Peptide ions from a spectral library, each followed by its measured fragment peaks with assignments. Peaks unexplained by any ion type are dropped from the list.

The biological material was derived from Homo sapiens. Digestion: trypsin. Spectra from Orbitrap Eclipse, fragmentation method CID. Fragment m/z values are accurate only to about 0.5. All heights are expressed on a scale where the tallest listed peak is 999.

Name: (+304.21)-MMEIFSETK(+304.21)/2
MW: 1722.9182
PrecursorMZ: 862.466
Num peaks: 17
436.28 445 b1
451.35 260 y1
552.47 478 y2
567.33 237 b2
681.54 291 y3
696.39 850 b3
768.40 779 y4
809.51 999 b4
915.57 866 y5
956.54 581 b5
1028.69 540 y6
1043.58 182 b6
1154.64 288 b7-H2O
1157.68 278 y7
1172.62 404 b7
1273.65 336 b8
1288.71 633 y8
How sure: high, 99%

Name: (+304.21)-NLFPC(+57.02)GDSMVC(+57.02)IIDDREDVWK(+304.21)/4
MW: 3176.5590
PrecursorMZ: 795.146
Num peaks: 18
319.36 205 y2++
451.37 712 y1
452.46 245 y1 isotope
532.30 179 b2
618.35 116 y12+++
637.41 807 y2
663.93 123 b9++
679.44 999 b3
680.42 440 b3 isotope
684.16 219 y8++
713.54 238 b10++
740.64 180 y9++
926.53 205 y12++
992.22 215 y13++
993.50 127 b6
1221.94 357 b18++
1250.47 155 y18++
1251.59 236 y7
How sure: high, 99%

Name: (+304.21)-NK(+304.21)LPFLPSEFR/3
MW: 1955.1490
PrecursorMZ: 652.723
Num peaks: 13
322.23 480 y2
426.40 283 b2++
451.37 531 y3
482.83 999 b3++
604.83 546 b5++
635.34 377 y5
661.45 238 b6++
753.48 176 b8++
818.00 702 b9++
891.70 207 b10++
964.69 136 b3
992.53 673 y8
993.71 293 y8 isotope
How sure: high, 98%

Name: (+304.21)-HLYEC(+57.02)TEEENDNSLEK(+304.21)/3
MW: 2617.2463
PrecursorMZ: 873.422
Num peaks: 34
414.25 60 a1
442.28 84 b1
451.38 727 y1
555.40 143 b2
562.37 199 y2-H2O or y7++
580.39 999 y2
619.39 280 b7++
683.79 287 b8++
693.51 461 y3
694.47 94 y3 isotope
718.43 109 b3
748.42 433 b9++
755.83 56 y10++
780.53 418 y4
781.62 60 y4 isotope
796.54 78 b10-H2O++
805.50 362 b10++
894.63 276 y5
920.13 354 b12++
954.68 305 b13-H2O++
963.51 710 b13++
1007.54 168 b5
1009.65 246 y6
1011.11 513 b14-H2O++
1020.13 497 b14++
1084.52 711 b15++
1090.69 67 b6-H2O
1106.57 195 y7-NH3
1108.49 150 b6
1123.71 244 y7
1237.69 191 b7
1366.66 162 b8
1381.62 84 y9
1495.71 103 b9
How sure: high, 99%